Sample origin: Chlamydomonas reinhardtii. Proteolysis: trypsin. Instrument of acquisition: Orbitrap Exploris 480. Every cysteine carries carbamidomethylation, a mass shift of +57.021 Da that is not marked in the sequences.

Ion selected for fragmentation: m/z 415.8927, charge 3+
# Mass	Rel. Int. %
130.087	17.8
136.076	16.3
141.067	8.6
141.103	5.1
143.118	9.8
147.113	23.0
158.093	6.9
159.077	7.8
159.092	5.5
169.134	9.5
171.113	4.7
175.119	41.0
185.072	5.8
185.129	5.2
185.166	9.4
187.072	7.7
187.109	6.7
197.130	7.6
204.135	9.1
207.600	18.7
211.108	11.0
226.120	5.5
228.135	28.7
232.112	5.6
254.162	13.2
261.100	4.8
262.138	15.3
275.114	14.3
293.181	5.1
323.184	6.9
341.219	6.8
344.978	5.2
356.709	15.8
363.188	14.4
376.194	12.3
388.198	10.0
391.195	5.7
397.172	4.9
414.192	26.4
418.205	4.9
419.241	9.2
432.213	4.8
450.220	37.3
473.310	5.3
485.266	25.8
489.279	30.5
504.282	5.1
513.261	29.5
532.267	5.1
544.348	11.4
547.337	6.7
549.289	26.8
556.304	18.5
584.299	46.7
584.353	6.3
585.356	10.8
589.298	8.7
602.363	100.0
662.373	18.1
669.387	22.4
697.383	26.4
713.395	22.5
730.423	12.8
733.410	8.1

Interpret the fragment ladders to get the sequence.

Precursor m/z 415.8927, charge 3+, neutral mass 1244.656 Da.

Stepping through the y ions from the C-terminus, beginning from water plus a proton (19.018):
y1 147.113: +128.095 = K
y2 262.138: +115.025 = D
y3 363.188: +101.050 = T
y4 450.220: +87.032 = S
y5 549.289: +99.069 = V
y6 662.373: +113.084 = L/I
y7 733.410: +71.037 = A
Last y -> MH+ (whole peptide): 512.25 = an unresolved gap

b ions, from the N-terminus, starting at a proton (1.007):
b2 254.162: +253.155 = perhaps P + R (order unknown)
b3 414.192: +160.030 = C(+57.02)
b4 513.261: +99.069 = V
b5 584.299: +71.038 = A
b6 697.383: +113.084 = L/I

Together the steps give <253.155>CVALVSTDK, with each open stretch written as its mass. Any L could be I.

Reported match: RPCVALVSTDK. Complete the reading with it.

- RP: calculated 253.154, observed 253.155
Total: 1244.655 Da calculated, 1244.656 Da from the precursor.

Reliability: confident, 99%
Ions assigned:
ion	m/z
y1	147.11
y2	262.14
y3	363.19
y4	450.22
y5	549.29
y6	662.37
y7	733.41
b2	254.16
b3	414.19
b3(2+)	207.60
b4	513.26
b5	584.30
b6	697.38
y1-NH3	130.09
y4-H2O	432.21
y5-NH3	532.27
a4	485.27
a5	556.30
a6	669.39